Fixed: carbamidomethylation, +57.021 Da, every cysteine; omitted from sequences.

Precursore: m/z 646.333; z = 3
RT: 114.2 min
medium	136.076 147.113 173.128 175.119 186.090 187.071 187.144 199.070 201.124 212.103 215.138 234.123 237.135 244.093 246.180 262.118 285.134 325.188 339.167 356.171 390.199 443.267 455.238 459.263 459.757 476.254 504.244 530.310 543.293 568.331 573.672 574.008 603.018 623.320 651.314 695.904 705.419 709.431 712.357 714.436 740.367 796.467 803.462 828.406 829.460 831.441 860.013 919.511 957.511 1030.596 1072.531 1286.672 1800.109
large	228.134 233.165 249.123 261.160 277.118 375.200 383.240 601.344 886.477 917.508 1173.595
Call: FEINFLTDAGDIAFHVK [firm]
Modifications: none
Formula: C91H133N21O26
Bond coverage: 15 of 16
From protein: Grifin (Grifin, Q9D1U0)
Neutral mass: 1935.977 Da
Fragment annotation:
y1 147.113
y2 246.180
y3 383.240
y4 530.310
y5 601.344
y6 714.436
y7 829.460
y8 886.477
y9 957.511
y10 1072.531
y11 1173.595
y12 1286.672
b2 277.118
b3 390.199
b4 504.244
b5 651.314
a2 249.123
a5 623.320
int. DA 187.071
int. LT-CO 187.144
int. LT 215.138
int. IN 228.134
int. FL-CO 233.165
int. NF-CO 234.123
int. HV 237.135
int. DAG 244.093
int. FL 261.160
int. NF 262.118
int. FH 285.134
int. AFH 356.171
int. INF 375.200
int. AFHV 455.238

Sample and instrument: The sample originates from Mus musculus. Conditions of this sample: material: retina; genotype: Pde6b rd10 homozygous; health: retinitis pigmentosa model; time: postnatal day 38; setting: dark rearing to postnatal day 28, then cyclic light rearing for 9 days; sex: female. Protease used: trypsin. Measured on Q Exactive (HCD).